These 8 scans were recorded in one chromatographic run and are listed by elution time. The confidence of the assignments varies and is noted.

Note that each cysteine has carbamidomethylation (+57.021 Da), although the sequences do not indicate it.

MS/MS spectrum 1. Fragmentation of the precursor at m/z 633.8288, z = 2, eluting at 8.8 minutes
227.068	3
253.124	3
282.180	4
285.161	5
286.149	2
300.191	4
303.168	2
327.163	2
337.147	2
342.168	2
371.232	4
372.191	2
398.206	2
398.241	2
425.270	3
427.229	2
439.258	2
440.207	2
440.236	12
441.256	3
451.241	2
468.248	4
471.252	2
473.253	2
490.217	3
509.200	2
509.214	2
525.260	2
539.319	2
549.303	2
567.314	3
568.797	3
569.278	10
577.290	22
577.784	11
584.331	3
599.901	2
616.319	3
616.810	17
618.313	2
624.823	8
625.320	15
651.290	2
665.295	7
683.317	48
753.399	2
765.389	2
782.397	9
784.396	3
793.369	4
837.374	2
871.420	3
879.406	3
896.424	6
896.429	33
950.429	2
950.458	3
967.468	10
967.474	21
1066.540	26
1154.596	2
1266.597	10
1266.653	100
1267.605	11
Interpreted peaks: y3 +HQR = 440.236; y4 +E = 569.278; y5 +N = 683.317; y5(2+) = 342.168; y6 +V = 782.397; y7 +N = 896.429; y8 +A = 967.468; y9 +V = 1066.540; y10(2+) +S = 577.290; b3 +LSV = 300.191; b4 +A = 371.232; b6 +NV = 584.331; y2-NH3 = 286.149; y7-NH3 = 879.406; y7-NH3(2+) = 440.207; y8-NH3 = 950.458; y9-NH3(2+) = 525.260; b3-H2O = 282.180; b5-NH3 = 468.248; b6-NH3 = 567.314; precursor-H2O(2+) = 624.823; precursor-NH3(2+) = 625.320; precursor = 1266.653
Candidate: LSVANVNEHQR
Confidence: 0.99
Next best: n/a

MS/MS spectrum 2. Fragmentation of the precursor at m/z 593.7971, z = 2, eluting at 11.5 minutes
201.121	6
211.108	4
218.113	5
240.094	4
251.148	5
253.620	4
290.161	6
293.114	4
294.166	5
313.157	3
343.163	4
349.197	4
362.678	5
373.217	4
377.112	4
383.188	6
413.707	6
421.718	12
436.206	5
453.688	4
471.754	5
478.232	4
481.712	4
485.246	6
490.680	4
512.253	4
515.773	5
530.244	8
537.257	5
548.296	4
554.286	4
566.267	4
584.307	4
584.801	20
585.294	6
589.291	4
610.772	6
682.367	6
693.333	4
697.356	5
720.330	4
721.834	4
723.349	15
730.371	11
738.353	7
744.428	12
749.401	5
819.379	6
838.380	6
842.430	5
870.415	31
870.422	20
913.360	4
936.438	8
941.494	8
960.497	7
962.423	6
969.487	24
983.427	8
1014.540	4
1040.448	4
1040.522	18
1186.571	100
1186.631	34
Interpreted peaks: y3 +MAK = 349.197; y8 = 936.438; b2 +HI = 251.148; b7 = 838.380; y2-NH3 = 201.121; precursor = 1186.571
Candidate: HIEELESMAK
Confidence: 0.60
Next best: n/a

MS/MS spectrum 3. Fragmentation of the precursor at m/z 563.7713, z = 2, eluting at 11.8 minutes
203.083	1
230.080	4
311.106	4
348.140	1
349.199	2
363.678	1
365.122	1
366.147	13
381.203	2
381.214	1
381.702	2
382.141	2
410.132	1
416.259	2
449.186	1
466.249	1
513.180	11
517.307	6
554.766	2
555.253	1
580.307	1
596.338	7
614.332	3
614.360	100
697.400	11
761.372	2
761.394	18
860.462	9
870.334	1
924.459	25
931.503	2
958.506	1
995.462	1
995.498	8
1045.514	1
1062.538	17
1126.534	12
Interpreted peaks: y3 +QLR = 416.259; y4 +T = 517.307; y5 +P = 614.360; y6 +M(+15.99) = 761.394; y6(2+) = 381.203; y7 +Y = 924.459; y8 +A = 995.498; b2 +MA = 203.083; b3 +Y = 366.147; b4 +M(+15.99) = 513.180; y6-CH4SO = 697.400; y6-CH4SO(2+) = 349.199; y7-CH4SO = 860.462; b3-H2O = 348.140; b4-CH4SO = 449.186; precursor-H2O(2+) = 554.766; precursor-NH3(2+) = 555.253; precursor = 1126.534; int(YM(+15.99)) = 311.106; int(AYM(+15.99)) = 382.141
Candidate: MAYM(+15.99)PTQLR
Confidence: 0.99
Next best: n/a

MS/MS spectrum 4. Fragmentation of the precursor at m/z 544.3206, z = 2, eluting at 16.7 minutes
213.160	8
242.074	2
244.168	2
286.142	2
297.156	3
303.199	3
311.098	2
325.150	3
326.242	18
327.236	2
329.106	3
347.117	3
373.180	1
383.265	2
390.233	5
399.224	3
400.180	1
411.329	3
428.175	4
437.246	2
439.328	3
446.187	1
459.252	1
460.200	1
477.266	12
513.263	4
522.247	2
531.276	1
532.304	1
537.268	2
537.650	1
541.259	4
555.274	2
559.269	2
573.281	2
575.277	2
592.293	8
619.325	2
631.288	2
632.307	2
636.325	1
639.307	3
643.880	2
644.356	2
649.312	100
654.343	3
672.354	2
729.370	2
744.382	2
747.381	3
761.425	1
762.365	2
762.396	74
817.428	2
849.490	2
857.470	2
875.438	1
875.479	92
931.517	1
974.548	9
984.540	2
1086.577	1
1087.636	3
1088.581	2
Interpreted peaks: y3 +VGK = 303.199; y4 +S = 390.233; y5 +S = 477.266; y6 +D = 592.293; y7 +G = 649.312; y8 +L = 762.396; y9 +L = 875.479; y10 +V = 974.548; b2 +LV = 213.160; b3 +L = 326.242; b4 +L = 439.328; y5-H2O = 459.252; y8-H2O = 744.382; y9-H2O = 857.470; a4 = 411.329; precursor = 1087.636; int(GDSS) = 347.117; int(VLLG) = 383.265; int(LLGD) = 399.224
Candidate: LVLLGDSSVGK
Confidence: 0.99
Next best: n/a

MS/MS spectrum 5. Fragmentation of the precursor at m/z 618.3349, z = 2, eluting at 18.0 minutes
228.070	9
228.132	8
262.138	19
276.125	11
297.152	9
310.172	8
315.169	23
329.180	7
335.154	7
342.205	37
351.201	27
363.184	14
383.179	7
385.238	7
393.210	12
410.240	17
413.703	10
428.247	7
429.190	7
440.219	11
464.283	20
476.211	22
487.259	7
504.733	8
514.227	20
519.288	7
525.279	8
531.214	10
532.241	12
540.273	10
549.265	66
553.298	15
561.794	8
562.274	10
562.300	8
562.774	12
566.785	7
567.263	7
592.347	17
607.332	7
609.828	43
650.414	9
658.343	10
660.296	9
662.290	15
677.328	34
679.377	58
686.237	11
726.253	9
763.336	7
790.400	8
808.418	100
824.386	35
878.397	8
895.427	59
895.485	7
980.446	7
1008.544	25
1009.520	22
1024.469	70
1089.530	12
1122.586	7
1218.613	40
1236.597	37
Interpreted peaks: y3 +FGK = 351.201; y4 +I = 464.283; y5 +Q = 592.347; y6 +S = 679.377; y7 +E = 808.418; y9 +SL = 1008.544; y10 +N = 1122.586; y10(2+) = 561.794; b2 +LN = 228.132; b3 +S = 315.169; b4 +L = 428.247; y7-H2O = 790.400; b3-H2O = 297.152; b4-H2O = 410.240; b5-NH3 = 540.273; precursor-NH3(2+) = 609.828; int(SQI) = 329.180; y10(2+) M+1 = 562.300
Candidate: LNSLESQIFGK
Confidence: 0.99
Next best: n/a

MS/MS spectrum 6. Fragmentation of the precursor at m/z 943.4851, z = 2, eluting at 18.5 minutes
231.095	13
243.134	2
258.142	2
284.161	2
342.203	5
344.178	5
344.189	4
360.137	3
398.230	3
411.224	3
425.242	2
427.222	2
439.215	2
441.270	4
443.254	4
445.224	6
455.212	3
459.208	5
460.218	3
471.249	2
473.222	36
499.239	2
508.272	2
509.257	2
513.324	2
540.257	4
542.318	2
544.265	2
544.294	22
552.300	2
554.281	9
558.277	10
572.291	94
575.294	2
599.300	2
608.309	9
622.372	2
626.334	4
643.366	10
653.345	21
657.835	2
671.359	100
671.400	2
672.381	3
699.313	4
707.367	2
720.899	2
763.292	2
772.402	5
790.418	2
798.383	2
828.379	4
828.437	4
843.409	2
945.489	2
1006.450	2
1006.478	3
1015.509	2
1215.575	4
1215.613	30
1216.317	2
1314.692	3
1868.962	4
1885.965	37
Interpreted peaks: y10 = 1215.613; y10(2+) = 608.309; y11 +V = 1314.692; y11(2+) = 657.835; y12(2+) +V = 707.367; y14(2+) +IE = 828.437; b2 +TE = 231.095; b3 +I = 344.178; b4 +E = 473.222; b5 +V = 572.291; b6 +V = 671.359; y2-H2O = 258.142; y10-H2O(2+) = 599.300; b4-H2O = 455.212; b5-H2O = 554.281; b6-H2O = 653.345; a5 = 544.294; a6 = 643.366; precursor = 1885.965; int(EI) = 243.134; int(IEV) = 342.203; int(TEE) = 360.137; int(IEVV) = 441.270; int(PLTEEE) = 699.313
Candidate: TEIEVVPLTEEEQIEK
Confidence: 0.90
Next best: n/a

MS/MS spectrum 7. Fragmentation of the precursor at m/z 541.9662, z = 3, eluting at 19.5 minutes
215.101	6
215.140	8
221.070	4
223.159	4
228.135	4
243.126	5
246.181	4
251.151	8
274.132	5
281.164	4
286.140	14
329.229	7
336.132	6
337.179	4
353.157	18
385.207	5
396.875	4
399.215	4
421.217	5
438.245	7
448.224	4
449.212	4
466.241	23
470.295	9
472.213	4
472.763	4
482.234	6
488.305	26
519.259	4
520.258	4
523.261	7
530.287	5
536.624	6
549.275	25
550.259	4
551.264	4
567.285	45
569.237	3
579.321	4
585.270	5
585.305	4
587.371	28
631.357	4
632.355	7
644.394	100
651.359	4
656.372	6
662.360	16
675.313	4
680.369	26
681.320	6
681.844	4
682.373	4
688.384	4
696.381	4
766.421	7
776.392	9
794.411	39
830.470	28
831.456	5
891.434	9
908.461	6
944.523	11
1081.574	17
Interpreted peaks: y2 +VK = 246.181; y4 +EI = 488.305; y5 +V = 587.371; y6 +G = 644.394; y7 +W = 830.470; y8 +N = 944.523; y8(2+) = 472.763; b3 +TNH = 353.157; b4 +L = 466.241; b5 +T = 567.285; b6 +L = 680.369; b7 +N = 794.411; b9(2+) +WG = 519.259; y4-H2O = 470.295; y12-NH3(2+) = 696.381; b3-NH3 = 336.132; b4-H2O = 448.224; b4-NH3 = 449.212; b5-H2O = 549.275; b5-NH3 = 550.259; b6-H2O = 662.360; b7-H2O = 776.392; b8-NH3(2+) = 482.234; a4 = 438.245; a7 = 766.421; int(LT) = 215.140; int(LN) = 228.135; int(HL) = 251.151; int(GVE) = 286.140
Candidate: TNHLTLNWGVEIVK
Confidence: 0.99
Next best: n/a

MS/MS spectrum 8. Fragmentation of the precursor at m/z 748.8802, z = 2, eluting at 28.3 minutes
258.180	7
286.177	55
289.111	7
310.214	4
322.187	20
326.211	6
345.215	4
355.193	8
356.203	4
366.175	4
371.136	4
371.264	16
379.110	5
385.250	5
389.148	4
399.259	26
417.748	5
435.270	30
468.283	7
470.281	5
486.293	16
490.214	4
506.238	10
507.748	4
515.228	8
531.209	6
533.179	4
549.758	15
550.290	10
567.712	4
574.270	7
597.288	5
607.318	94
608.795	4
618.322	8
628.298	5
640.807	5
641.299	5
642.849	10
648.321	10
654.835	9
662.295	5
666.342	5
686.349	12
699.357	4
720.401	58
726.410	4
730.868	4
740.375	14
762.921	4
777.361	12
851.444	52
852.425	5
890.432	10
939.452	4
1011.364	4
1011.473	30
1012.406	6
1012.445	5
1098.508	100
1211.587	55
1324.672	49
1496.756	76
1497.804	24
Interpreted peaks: y2 +FR = 322.187; y3 +L = 435.270; y4 +D = 550.290; y5 +G = 607.318; y6 +L = 720.401; y7 +M = 851.444; y8 +C = 1011.473; y8(2+) = 506.238; y9 +S = 1098.508; y9(2+) = 549.758; y10 +L = 1211.587; y11 +L = 1324.672; b3 +TAL = 286.177; b4 +L = 399.259; b5 +S = 486.293; b7 +CM = 777.361; y10-H2O(2+) = 597.288; b5-H2O = 468.283; a3 = 258.180; a4 = 371.264; precursor-NH3(2+) = 740.375; precursor = 1496.756; int(SCM) = 379.110
Candidate: TALLSCMLGDLFR
Confidence: 0.99
Next best: n/a

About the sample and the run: The sample was obtained from Saccharomyces cerevisiae. Vacuoles were isolated from wild-type and vps35 deletion Saccharomyces cerevisiae grown to stationary phase and analysed by label-free proteomics. The aim was to identify retromer cargoes that accumulate in vacuoles when the retromer subunit Vps35 is missing. Isolated vacuoles digested with the iST kit; label-free DDA-PASEF on a timsTOF Pro; searched against UniProt yeast with PEAKS Studio X at 1% FDR. Protein cleavage by trypsin. Mass spectrometer: timsTOF Pro.